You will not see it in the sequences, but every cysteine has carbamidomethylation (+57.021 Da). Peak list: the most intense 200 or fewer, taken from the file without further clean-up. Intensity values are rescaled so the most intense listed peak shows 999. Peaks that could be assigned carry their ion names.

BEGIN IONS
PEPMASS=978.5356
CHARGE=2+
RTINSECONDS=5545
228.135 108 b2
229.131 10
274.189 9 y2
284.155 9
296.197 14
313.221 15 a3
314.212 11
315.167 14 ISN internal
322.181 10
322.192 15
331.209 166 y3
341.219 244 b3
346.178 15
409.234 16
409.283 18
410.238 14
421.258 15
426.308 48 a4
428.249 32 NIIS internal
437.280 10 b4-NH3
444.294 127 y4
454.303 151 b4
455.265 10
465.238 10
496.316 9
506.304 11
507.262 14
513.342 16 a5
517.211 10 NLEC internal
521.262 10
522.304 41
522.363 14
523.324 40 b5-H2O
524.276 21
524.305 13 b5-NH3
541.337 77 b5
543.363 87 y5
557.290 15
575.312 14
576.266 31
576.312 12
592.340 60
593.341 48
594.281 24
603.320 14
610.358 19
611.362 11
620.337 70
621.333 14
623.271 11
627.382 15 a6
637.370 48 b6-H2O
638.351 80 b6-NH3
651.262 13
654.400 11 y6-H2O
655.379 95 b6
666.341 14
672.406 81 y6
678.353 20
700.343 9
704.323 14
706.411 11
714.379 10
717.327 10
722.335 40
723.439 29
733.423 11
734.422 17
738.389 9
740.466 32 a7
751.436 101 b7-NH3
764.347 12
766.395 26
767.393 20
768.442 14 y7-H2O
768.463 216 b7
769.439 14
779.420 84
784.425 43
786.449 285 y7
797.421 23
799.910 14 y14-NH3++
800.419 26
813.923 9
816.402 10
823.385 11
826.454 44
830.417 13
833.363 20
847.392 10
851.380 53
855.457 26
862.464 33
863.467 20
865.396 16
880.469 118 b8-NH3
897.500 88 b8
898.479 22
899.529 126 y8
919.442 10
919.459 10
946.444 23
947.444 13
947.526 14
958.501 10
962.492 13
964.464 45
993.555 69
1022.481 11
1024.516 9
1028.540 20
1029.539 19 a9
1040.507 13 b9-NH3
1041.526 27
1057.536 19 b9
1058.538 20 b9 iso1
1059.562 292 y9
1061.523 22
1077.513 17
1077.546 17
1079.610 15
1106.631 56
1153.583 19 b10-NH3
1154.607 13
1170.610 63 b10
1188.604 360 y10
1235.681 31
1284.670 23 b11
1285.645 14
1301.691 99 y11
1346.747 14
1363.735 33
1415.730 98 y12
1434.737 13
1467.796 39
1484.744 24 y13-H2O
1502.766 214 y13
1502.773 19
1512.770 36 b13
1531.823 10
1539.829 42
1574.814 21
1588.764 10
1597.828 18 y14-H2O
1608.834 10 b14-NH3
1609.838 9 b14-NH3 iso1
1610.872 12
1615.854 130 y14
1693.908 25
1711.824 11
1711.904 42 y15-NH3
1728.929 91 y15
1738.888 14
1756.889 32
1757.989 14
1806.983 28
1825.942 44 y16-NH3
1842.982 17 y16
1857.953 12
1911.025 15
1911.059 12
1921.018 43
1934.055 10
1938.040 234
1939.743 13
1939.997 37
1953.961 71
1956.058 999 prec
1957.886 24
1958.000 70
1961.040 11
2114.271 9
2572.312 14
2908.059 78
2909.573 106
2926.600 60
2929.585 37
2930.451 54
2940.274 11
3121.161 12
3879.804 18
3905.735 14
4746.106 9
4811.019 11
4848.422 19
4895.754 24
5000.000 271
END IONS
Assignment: LNIISNLECINEVIGVR
Confidence in the match: 99%
Molecular formula: C84H146N24O27S; Share of listed intensity explained: 60%; Backbone bonds with an ion: 15 of 16; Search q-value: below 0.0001; Residues the ladder does not order: V16-R17

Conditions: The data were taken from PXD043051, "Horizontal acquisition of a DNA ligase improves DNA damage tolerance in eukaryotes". Species of origin: Adineta vaga. Experimental condition: material: whole animal soluble protein extract. The proteins underwent trypsin digestion. The measurements were made on timsTOF Pro.